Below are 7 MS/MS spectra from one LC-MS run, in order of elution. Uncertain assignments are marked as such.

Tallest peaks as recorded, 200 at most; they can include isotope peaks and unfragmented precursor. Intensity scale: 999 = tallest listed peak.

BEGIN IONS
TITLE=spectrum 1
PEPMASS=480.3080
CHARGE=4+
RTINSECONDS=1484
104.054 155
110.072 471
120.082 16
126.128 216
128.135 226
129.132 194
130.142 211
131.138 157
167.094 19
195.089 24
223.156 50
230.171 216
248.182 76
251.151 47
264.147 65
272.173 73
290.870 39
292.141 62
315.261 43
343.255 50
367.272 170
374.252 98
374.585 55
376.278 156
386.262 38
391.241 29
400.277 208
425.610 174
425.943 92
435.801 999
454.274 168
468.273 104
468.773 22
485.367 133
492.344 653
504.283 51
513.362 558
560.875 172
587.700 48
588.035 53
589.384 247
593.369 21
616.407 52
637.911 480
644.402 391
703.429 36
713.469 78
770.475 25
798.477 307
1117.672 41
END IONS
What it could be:
1) (+229.16)-IGIMPGHIHK(+229.16)K(+229.16) (confident)
Bonds covered: 10 of 10; From protein: Succinate--CoA ligase [ADP/GDP-forming] subunit alpha, mitochondrial (SUCLG1, P53597)
Fragment matches: y1 = 376.278 | y2++ = 367.272 | y3++ = 435.801 | y3+++ = 290.870 | y4++ = 492.344 | y5++ = 560.875 | y5+++ = 374.252 | y6++ = 589.384 | y7++ = 637.911 | y7+++ = 425.610 | y8++ = 703.429 | b1 = 343.255 | b2 = 400.277 | b3 = 513.362 | b4 = 644.402 | b6 = 798.477 | b7++ = 468.273 | a1 = 315.261 | a3 = 485.367 | a4 = 616.407 | int. GH-CO = 167.094 | int. GH = 195.089 | int. HI-CO = 223.156 | int. HI = 251.151 | int. PGH = 292.141 | immonium M = 104.054 | immonium H = 110.072 | intact tag = 230.171 | tag reporter = 126.128 | tag reporter = 128.135 | tag reporter = 129.132 | tag reporter = 130.142 | tag reporter = 131.138 | y5+++ 13C = 374.585 | y7+++ 13C = 425.943 | b7++ 13C = 468.773

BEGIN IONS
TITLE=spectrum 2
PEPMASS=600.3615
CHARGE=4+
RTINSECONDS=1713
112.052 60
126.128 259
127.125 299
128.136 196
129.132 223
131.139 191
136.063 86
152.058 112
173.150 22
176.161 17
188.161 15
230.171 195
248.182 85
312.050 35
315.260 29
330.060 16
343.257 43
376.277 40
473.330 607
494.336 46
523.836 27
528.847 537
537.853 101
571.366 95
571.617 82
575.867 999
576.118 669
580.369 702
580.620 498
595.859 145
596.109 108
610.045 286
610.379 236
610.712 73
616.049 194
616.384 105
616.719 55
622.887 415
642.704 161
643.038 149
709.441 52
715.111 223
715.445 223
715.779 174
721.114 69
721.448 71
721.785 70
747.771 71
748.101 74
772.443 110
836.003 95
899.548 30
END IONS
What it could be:
1) (+229.16)-ISLSK(+229.16)S(+79.97)PTK(+229.16)TDPK(+229.16) (confident)
Bonds covered: 6 of 12; From protein: DBIRD complex subunit ZNF326 (ZNF326, Q5BKZ1)
Fragment matches: y1 = 376.277 | y2 = 473.330 | y5++ = 523.836 | y7++ = 622.887 | b1 = 343.257 | b5++ = 494.336 | b11+++ = 642.704 | b6-H3PO4++ = 528.847 | a1 = 315.260 | precursor-H3PO4++++ = 575.867 | precursor-H2O++++ = 595.859 | precursor-NH3++++ = 596.109 | int. PTK(+229.16)TD = 772.443 | intact tag = 230.171 | tag reporter = 126.128 | tag reporter = 127.125 | tag reporter = 128.136 | tag reporter = 129.132 | tag reporter = 131.139 | precursor-H3PO4++++ 13C = 576.118 | b11+++ 13C = 643.038

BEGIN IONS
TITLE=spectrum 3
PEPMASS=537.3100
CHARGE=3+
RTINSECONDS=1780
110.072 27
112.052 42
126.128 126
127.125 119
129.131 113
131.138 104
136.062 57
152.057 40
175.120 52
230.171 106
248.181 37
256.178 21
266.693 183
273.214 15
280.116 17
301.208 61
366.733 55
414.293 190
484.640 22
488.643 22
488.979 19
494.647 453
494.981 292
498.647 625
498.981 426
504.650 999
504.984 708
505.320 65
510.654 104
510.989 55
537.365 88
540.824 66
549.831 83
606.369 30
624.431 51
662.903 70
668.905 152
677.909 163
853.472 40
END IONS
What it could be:
1) (+229.16)-ALPLSS(+79.97)AEK(+229.16)R (possible)
2) (+229.16)-ALPLS(+79.97)SAEK(+229.16)R (unlikely)
From protein: Endoribonuclease Dicer (DICER1, Q9UPY3)
Fragment matches (first sequence): y1 = 175.120 | y2++ = 266.693 | y4++ = 366.733 | b1 = 301.208 | b2 = 414.293 | b4 = 624.431 | y8-H3PO4++ = 549.831 | y9-H3PO4++ = 606.369 | a1 = 273.214 | precursor-H3PO4+++ = 504.650 | intact tag = 230.171 | tag reporter = 126.128 | tag reporter = 127.125 | tag reporter = 129.131 | tag reporter = 131.138 | precursor-H3PO4+++ 13C = 504.984 | precursor-H3PO4+++ 13C2 = 505.320

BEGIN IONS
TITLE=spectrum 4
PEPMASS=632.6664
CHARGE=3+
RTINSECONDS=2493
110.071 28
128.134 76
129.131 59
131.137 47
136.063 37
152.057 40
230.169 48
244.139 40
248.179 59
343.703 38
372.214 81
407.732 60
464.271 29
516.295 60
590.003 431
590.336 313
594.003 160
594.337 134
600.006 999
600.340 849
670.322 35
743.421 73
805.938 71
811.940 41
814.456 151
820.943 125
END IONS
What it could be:
1) (+229.16)-GSAALGGALALAERSS(+79.97)R (possible)
2) (+229.16)-GSAALGGALALAERS(+79.97)SR (unlikely)
From protein: Mitotic-spindle organizing protein 2B (MZT2B, Q6NZ67)
Fragment matches (first sequence): b4 = 516.295 | b7 = 743.421 | b8 = 814.456 | y2-H3PO4 = 244.139 | precursor-H3PO4+++ = 600.006 | intact tag = 230.169 | tag reporter = 128.134 | tag reporter = 129.131 | tag reporter = 131.137 | precursor-H3PO4+++ 13C = 600.340

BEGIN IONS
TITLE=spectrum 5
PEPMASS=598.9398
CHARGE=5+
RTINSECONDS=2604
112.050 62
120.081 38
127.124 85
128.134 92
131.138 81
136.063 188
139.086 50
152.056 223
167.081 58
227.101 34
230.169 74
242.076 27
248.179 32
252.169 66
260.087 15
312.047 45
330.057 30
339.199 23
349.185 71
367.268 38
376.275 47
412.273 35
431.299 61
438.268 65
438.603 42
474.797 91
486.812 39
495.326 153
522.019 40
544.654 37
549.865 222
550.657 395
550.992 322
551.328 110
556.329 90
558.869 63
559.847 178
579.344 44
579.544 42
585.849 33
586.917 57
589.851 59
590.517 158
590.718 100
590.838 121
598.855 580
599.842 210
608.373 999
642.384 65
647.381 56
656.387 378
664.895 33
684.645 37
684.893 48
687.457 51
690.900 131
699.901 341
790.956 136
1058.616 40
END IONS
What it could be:
1) (+229.16)-FVDK(+229.16)YS(+79.97)ISLSPPEQQK(+229.16)K(+229.16) (possible)
2) (+229.16)-FVDK(+229.16)YSISLS(+79.97)PPEQQK(+229.16)K(+229.16) (unlikely)
From protein: Arf-GAP with coiled-coil, ANK repeat and PH domain-containing protein 2 (ACAP2, Q15057)
Fragment matches (first sequence): y1 = 376.275 | y2++ = 367.268 | y3++ = 431.299 | y4++ = 495.326 | y5++ = 559.847 | y6++ = 608.373 | y7+++ = 438.268 | b4++ = 474.797 | b5++ = 556.329 | y4-NH3++ = 486.812 | b6-H3PO4++ = 590.838 | b7-H3PO4++ = 647.381 | b8-H3PO4++ = 690.900 | b10-H3PO4++ = 790.956 | precursor-H3PO4^5 = 579.344 | int. PE = 227.101 | immonium F = 120.081 | intact tag = 230.169 | tag reporter = 127.124 | tag reporter = 128.134 | tag reporter = 131.138 | y7+++ 13C = 438.603 | precursor-H3PO4^5 13C = 579.544

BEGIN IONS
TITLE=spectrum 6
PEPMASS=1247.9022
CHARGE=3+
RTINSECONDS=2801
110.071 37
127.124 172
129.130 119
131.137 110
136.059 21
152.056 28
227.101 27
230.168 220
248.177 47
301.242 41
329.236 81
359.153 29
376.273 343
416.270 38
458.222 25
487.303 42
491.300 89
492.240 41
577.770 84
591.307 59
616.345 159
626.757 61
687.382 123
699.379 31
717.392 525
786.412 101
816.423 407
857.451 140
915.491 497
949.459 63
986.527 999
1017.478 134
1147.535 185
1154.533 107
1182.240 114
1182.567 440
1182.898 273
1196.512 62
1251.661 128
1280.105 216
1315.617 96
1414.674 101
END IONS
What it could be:
1) [+229.1629]-VSAEAEVAPVS[+79.9663]PEVTQEVVEEHC[+58.0055]AS[+79.9663]PEDK[+229.1629] (probable)
From protein: Microtubule-associated protein 1B (MAP1B, P46821)
Fragment matches: y1 = 376.273 | y2 = 491.300 | y4 = 717.392 | b1 = 329.236 | b2 = 416.270 | b3 = 487.303 | b4 = 616.345 | b5 = 687.382 | b6 = 816.423 | b7 = 915.491 | b8 = 986.527 | y4-H2O = 699.379 | y5-H3PO4 = 786.412 | y6-H3PO4 = 857.451 | b11-H3PO4 = 1251.661 | a1 = 301.242 | int. PE = 227.101 | int. TQE = 359.153 | int. EVTQ = 458.222 | immonium H = 110.071 | intact tag = 230.168 | tag reporter = 127.124 | tag reporter = 129.130 | tag reporter = 131.137

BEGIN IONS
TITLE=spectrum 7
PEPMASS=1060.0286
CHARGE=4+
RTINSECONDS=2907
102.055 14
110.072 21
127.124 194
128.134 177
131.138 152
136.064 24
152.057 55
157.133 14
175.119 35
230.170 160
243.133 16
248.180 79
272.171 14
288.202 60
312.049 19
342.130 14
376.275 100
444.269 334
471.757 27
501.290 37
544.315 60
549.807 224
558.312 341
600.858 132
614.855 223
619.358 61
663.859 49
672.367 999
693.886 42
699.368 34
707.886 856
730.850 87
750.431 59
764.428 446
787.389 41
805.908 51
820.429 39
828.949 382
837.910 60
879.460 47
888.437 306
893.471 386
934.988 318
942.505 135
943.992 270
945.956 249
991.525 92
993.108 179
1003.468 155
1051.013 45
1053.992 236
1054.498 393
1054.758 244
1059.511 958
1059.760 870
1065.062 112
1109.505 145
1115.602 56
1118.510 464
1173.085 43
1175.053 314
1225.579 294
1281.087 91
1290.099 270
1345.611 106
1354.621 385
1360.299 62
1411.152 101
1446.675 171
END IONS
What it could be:
1) [+229.1629]-NK[+229.1629]ADNNIDANEETLETDDTTIC[+58.0055]SDRPPENEK[+229.1629] (probable)
From protein: Activating transcription factor 7-interacting protein 1 (ATF7IP, Q6VMQ6)
Fragment matches: y1 = 376.275 | y3 = 619.358 | y6 = 942.505 | y6++ = 471.757 | y7++ = 549.807 | b4++ = 444.269 | b5++ = 501.290 | b6++ = 558.312 | b7++ = 614.855 | b8++ = 672.367 | b9++ = 707.886 | b8-NH3++ = 663.859 | b9-NH3++ = 699.368 | b11-H2O++ = 820.429 | immonium E = 102.055 | intact tag = 230.170 | tag reporter = 127.124 | tag reporter = 128.134 | tag reporter = 131.138

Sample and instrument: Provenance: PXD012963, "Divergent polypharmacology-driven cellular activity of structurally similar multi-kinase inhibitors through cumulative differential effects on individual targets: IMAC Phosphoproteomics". Species sampled: Homo sapiens. Experimental condition: strain: NCI-H1155; material: cells; health: lung cancer cell line; dose: 1 µM; time: 3 h; extract: IMAC phosphopeptide enrichment; tmt channels: DMSO vehicle, foretinib, cabozantinib (duplicates each). enzyme=trypsin. Spectrometer: Q Exactive.